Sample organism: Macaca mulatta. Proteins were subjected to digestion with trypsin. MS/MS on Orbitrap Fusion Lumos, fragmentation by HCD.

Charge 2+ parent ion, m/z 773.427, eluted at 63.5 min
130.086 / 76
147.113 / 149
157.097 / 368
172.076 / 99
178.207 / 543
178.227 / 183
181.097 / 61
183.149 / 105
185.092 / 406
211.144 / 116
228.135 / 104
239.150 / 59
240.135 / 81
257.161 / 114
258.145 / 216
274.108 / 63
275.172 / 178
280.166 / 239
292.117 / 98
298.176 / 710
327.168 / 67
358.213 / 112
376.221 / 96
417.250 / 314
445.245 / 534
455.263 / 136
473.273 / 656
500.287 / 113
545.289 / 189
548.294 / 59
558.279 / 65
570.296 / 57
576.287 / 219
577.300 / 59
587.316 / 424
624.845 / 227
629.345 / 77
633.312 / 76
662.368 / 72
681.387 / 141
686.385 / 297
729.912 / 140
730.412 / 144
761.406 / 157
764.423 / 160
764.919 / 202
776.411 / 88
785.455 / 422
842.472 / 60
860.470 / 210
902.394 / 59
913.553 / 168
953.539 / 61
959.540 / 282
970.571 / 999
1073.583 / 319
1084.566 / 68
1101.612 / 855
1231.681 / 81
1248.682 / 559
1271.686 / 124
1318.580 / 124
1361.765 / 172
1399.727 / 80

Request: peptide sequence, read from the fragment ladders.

Precursor (2+) at m/z 773.427: neutral mass 1544.839 Da.

Stepping through the y ions from the C-terminus, beginning from water plus a proton (19.018):
y1 147.113: +128.095 = K
y2 275.172: +128.059 = Q
y3 376.221: +101.049 = T
y4 473.273: +97.052 = P
y5 587.316: +114.043 = N
y6 686.385: +99.069 = V
y7 785.455: +99.070 = V
y8 913.553: +128.098 = K
y9 970.571: +57.018 = G
y10 1101.612: +131.041 = M
y11 1248.682: +147.070 = F
y12 1361.765: +113.083 = L/I
Going from the last y ion to the whole peptide (MH+): 184.08 = a gap that may be P + S (this step gives no order)

b ions, from the N-terminus, starting at a proton (1.007):
b2 185.092: +184.085 = a gap that may be P + S (this step gives no order)
b3 298.176: +113.084 = L/I
b4 445.245: +147.069 = F
b5 576.287: +131.042 = M
b6 633.312: +57.025 = G
b7 761.406: +128.094 = K
b8 860.470: +99.064 = V
b9 959.540: +99.070 = V
b10 1073.583: +114.043 = N
b12 1271.686: +198.103 = a gap that may be P + T (this step gives no order)
MH+ less water exceeds the last b ion by 256.15, corresponding to a gap that may be K + Q (this step gives no order)

Partial sequence: <184.085>LFMGKVVNPTQK. L is written for L/I.

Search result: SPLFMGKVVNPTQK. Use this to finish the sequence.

184.085: SP, 184.085 by calculation
Peptide mass: 1544.838 Da (calculated).

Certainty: 99%
Ions assigned:
147.113 → y1
275.172 → y2
376.221 → y3
473.273 → y4
587.316 → y5
686.385 → y6
785.455 → y7
913.553 → y8
970.571 → y9
1101.612 → y10
1248.682 → y11
624.845 → y11++
1361.765 → y12
681.387 → y12++
729.912 → y13++
185.092 → b2
298.176 → b3
445.245 → b4
576.287 → b5
633.312 → b6
761.406 → b7
860.470 → b8
959.540 → b9
1073.583 → b10
1271.686 → b12
130.086 → y1-NH3
257.161 → y2-H2O
258.145 → y2-NH3
358.213 → y3-H2O
455.263 → y4-H2O
570.296 → y5-NH3
953.539 → y9-NH3
280.166 → b3-H2O
558.279 → b5-H2O
157.097 → a2
417.250 → a4
548.294 → a5
764.423 → precursor-H2O++
764.919 → precursor-NH3++
183.149 → int. PL-CO
211.144 → int. PL
327.168 → int. PTQ
730.412 → y13++ 13C